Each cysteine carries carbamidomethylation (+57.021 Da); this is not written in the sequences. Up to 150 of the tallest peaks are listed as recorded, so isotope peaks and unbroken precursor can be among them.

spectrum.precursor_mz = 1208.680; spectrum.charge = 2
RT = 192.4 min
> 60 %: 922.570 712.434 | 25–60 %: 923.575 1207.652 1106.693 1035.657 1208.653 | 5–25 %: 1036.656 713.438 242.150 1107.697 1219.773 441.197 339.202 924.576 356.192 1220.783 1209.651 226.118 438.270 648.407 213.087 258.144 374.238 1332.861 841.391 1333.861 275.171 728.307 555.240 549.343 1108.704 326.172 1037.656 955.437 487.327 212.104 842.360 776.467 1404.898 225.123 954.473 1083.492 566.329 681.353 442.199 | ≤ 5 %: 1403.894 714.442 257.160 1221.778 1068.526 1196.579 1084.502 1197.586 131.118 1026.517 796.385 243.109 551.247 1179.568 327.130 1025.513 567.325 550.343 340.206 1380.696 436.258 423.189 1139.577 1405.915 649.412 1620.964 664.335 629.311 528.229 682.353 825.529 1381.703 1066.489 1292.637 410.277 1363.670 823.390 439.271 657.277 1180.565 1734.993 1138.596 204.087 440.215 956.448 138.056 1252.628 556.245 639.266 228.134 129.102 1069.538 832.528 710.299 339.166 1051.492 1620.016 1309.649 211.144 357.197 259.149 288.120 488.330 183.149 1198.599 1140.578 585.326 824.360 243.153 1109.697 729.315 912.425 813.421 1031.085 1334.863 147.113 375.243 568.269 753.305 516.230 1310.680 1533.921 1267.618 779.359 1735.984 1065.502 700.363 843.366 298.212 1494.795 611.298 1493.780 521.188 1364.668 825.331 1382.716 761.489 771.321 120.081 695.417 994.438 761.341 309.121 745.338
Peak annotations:
- 129.10: y1-H2O
- 147.11: y1
- 183.15: int LP-CO
- 211.14: int LP
- 212.10: int NP
- 213.09: int PD
- 225.12: b2-NH3
- 226.12: int PQ
- 228.13: int VQ
- 242.15: b2
- 243.11: int QN
- 243.15: b2 isotope
- 257.16: y2-H2O
- 258.14: y2-NH3
- 259.15: y2-NH3 isotope
- 275.17: y2
- 288.12: int SEA
- 298.21: int ALL
- 326.17: int PDL
- 327.13: int NPD
- 339.17: b3-NH3
- 339.20: int LPQ
- 340.21: int LPQ isotope
- 356.19: b3
- 357.20: b3 isotope
- 374.24: y3
- 375.24: y3 isotope
- 438.27: int PQLV
- 439.27: int PQLV isotope
- 440.22: int NPDL
- 441.20: int PDLD
- 442.20: int PDLD isotope
- 487.33: y4
- 488.33: y4 isotope
- 528.23: int PDLDS
- 551.25: b5-NH3
- 566.33: int PQLVQ
- 568.27: b5
- 648.41: int PLPQLV
- 649.41: int PLPQLV isotope
- 664.34: b6-NH3
- 681.35: b6
- 682.35: b6 isotope
- 712.43: y6
- 713.44: y6 isotope
- 714.44: y6 2nd isotope
- 779.36: b7-NH3
- 796.39: b7
- 922.57: y8
- 923.58: y8 isotope
- 924.58: y8 2nd isotope
- 994.44: b9-H2O
- 1035.66: y9
- 1036.66: y9 isotope
- 1037.66: y9 2nd isotope
- 1083.49: b10
- 1084.50: b10 isotope
- 1106.69: y10
- 1107.70: y10 isotope
- 1108.70: y10 2nd isotope
- 1109.70: y10 3rd isotope
- 1196.58: b11
- 1197.59: b11 isotope
- 1198.60: b11 2nd isotope
- 1219.77: y11
- 1220.78: y11 isotope
- 1221.78: y11 2nd isotope
- 1292.64: b12-NH3
- 1309.65: b12
- 1332.86: y12
- 1333.86: y12 isotope
- 1334.86: y12 2nd isotope
- 1363.67: b13-NH3
- 1364.67: b13-NH3 isotope
- 1380.70: b13
- 1381.70: b13 isotope
- 1382.72: b13 2nd isotope
- 1403.89: y13
- 1404.90: y13 isotope
- 1493.78: b14
- 1494.80: b14 isotope
- 1734.99: y16
- 1735.98: y16 isotope
Call: LQNPDLDSEALLALPLPQLVQK via the M+1 peak
Certainty: 0.90
PTMs: none
Elemental formula: C109H183N27O34
Calculated monoisotopic mass: 2414.3421 Da
Intensity explained: 73%
Species: Homo sapiens
Measured neutral mass: 2415.345 Da (M+1 peak)

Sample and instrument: Sample: Homo sapiens. The sample: material: prostate tissue, formalin-fixed paraffin-embedded; method: Super-SILAC spike-in standard, SAX fractionation, Q Exactive; extract: whole cell protein extract, FASP digest. Protease for the digest: trypsin. Peptide fragmentation: HCD.